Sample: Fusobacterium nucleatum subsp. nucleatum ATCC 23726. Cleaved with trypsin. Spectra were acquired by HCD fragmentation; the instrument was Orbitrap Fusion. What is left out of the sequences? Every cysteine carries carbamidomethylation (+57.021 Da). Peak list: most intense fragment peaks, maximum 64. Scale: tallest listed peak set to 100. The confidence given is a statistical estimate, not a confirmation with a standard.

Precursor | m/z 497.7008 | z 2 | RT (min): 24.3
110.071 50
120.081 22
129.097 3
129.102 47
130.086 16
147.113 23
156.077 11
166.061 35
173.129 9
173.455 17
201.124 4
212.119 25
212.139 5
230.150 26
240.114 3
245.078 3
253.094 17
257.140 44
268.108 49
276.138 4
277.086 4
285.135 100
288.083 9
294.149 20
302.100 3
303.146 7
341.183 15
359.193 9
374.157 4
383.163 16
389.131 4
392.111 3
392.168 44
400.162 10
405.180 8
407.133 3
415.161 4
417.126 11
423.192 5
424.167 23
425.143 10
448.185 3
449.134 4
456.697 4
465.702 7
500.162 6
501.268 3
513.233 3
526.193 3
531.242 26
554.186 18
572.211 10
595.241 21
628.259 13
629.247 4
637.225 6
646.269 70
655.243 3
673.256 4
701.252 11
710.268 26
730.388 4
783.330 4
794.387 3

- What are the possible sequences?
  FHN(+0.98)GDEM(+15.99)K, high

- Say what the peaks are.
  110.071 = imm H, 120.081 = imm F, 129.102 = y1-H2O, 130.086 = y1-NH3, 147.113 = y1, 230.150 = y2-CH4SO, 257.140 = a2, 276.138 = y2-H2O, 285.135 = b2, 288.083 = internal N(+0.98)GD, 294.149 = y2, 302.100 = internal GDE, 359.193 = y3-CH4SO, 392.111 = internal DEM(+15.99), 392.168 = y7-CH4SO(2+), 400.162 = b3, 405.180 = y3-H2O, 415.161 = y7-H2O(2+), 417.126 = internal N(+0.98)GDE, 423.192 = y3, 424.167 = y7(2+), 425.143 = internal HN(+0.98)GD, 449.134 = internal GDEM(+15.99), 465.702 = p-CH4SO(2+), 531.242 = y5-CH4SO, 572.211 = b5, 595.241 = y5, 646.269 = y6-CH4SO, 673.256 = a6, 701.252 = b6, 710.268 = y6, 783.330 = y7-CH4SO

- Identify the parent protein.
  ABC transporter, substrate-binding protein, family 5 (oppA3, D5RBV3), residues 107 to 114.

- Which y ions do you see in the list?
  y1, y2, y3, y5, y6 and y7.

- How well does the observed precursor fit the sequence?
  Theoretical m/z = 497.7004, thus error = +0.9 ppm.

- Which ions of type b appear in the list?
  b2, b3, b5 and b6.